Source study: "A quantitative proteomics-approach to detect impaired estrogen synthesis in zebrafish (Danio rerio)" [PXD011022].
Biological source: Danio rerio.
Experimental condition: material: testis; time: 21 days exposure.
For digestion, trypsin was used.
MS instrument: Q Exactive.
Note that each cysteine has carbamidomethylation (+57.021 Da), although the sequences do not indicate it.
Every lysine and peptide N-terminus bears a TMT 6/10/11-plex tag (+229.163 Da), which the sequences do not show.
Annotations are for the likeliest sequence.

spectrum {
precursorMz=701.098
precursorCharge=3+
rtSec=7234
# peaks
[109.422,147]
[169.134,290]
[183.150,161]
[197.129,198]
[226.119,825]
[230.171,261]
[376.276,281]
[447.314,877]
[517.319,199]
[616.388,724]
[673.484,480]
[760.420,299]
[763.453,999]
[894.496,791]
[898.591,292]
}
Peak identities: 169.134 internal-PV-CO, 197.129 internal-PV, 226.119 internal-PQ, 230.171 whole tag, 376.276 y1+, 447.314 y2+, 517.319 b3+, 616.388 b4+, 673.484 y4+, 763.453 b5+, 894.496 b6+, 898.591 y6+
Proposed peptide: ISSVFMPVLPQLLAK
Probability correct: 0.99
Also possible: -
Modifications: only the fixed ones; Molecular formula: C94[13C]8H171N19[15N]2O23S; Backbone bonds with an ion: 8 of 14; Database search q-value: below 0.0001; Organism: Danio rerio; Neutral mass: 2100.272 Da; Residues the ladder does not order: I1-S3, P7-L9, P10-Q11